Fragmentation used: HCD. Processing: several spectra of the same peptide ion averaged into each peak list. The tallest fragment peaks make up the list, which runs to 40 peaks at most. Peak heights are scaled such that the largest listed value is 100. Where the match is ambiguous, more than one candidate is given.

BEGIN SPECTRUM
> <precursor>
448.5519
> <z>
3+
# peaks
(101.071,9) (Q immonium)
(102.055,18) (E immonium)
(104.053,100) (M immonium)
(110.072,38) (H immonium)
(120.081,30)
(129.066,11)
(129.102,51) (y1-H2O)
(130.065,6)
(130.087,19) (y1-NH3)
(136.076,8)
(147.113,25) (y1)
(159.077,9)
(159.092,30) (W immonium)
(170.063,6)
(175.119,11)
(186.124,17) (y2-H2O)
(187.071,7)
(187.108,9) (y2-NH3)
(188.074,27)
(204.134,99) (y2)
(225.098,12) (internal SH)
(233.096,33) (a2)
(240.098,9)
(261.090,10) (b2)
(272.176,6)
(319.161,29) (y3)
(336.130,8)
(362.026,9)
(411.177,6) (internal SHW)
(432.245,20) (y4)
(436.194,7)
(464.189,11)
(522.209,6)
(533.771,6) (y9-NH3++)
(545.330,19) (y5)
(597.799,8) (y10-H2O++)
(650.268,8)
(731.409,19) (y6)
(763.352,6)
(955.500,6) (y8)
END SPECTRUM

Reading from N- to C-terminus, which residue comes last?
Lysine, written K.

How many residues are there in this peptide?
Length: 11 residues.

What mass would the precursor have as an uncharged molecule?
With 1.00728 as the proton mass, (m/z − 1.00728) × 3 = 1342.634 Da.

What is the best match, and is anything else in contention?
MEQSHWLLDGK (prob. 99%)

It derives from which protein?
Thiol:disulfide interchange protein DsbG (dsbG, P77202), residues 101 to 111.

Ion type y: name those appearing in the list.
y1, y2, y3, y4, y5, y6 and y8.